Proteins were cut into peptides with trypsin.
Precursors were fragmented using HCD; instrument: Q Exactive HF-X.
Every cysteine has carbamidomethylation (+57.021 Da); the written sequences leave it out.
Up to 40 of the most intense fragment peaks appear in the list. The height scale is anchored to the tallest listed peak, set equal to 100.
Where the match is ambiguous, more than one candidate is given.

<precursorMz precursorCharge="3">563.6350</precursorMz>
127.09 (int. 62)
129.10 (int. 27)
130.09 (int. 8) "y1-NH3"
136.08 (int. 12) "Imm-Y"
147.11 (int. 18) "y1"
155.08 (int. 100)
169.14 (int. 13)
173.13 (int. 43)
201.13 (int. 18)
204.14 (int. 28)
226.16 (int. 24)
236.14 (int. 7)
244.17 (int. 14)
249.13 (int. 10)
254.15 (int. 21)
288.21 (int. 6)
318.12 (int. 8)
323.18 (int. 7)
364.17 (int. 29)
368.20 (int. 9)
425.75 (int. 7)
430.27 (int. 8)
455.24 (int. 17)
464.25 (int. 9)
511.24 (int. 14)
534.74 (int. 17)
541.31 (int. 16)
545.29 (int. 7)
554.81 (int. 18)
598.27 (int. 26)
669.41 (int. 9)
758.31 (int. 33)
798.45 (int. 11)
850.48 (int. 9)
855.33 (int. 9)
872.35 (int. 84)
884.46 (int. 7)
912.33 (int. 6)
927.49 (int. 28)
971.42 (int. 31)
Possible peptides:
#1 KTKPYTAQANEFYK (0.60)
#2 other (0.40)
Precursor neutral mass: 1687.883 Da